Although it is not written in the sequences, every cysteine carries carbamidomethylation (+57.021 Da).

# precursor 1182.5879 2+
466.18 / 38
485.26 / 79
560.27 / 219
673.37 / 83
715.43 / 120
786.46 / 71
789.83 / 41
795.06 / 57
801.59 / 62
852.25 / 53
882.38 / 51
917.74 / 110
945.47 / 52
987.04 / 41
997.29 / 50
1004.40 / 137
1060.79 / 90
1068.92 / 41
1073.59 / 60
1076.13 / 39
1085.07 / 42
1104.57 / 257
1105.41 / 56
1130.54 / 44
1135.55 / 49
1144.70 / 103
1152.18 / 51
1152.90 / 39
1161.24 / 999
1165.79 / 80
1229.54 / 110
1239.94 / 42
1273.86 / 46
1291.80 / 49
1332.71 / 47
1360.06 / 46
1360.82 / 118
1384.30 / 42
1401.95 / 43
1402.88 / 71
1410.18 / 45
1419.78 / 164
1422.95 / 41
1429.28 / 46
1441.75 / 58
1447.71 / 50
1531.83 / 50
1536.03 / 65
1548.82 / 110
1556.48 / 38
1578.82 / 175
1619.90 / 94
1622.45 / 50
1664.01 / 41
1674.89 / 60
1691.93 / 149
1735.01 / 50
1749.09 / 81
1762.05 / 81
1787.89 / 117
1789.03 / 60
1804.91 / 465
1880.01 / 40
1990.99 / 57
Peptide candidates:
  [Carbamyl]-ISQLMEAEQRMSMLIGELNK (confidence 0.85)
Chemical formula: C98H170N28O33S3 | Calculated monoisotopic mass: 2363.1647 Da | Explained intensity: 55% | Cleavages seen: 15 of 19 | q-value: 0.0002 | Protein match: UPF0342 protein YheA (yheA, O07542) | Protein positions: 83-102 | Order not shown by the fragments: S2-Q3, G16-E17, L18-K20
Annotation:
- 1804.91: b15
- 1104.57: y19 2+
- 560.27: y5
- 1578.82: b13
- 1419.78: y12
- 1691.93: b14
- 1004.40: y9
- 715.43: b12-H2O 2+
- 1360.82: b11
- 1787.89: b15-NH3
- 1229.54: b10
- 917.74: y8
- 1548.82: y13
- 1619.90: y14
- 673.37: y6
- 1749.09: y15
- 786.46: y7
- 1402.88: y12-NH3
- 1073.59: b9
- 1674.89: b14-NH3
- 1789.03: b15-NH3 M+1
- 1990.99: b17
- 945.47: b8
- 997.29: y17 2+
- 1531.83: y13-NH3
- 1447.71: b12
- 1291.80: y11
- 1135.55: y10
- 1332.71: a11
- 1273.86: y11-H2O
- 1880.01: y16

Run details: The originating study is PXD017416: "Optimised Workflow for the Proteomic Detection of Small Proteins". Sample source (organism): Bacillus subtilis subsp. subtilis str. 168. Recorded for this sample: strain: 168 trp+; material: cells; extract: Lys-C digest; method: LTQ Orbitrap Elite, CID. Fragmentation was carried out by CID. Fragment m/z values are accurate only to about 0.5.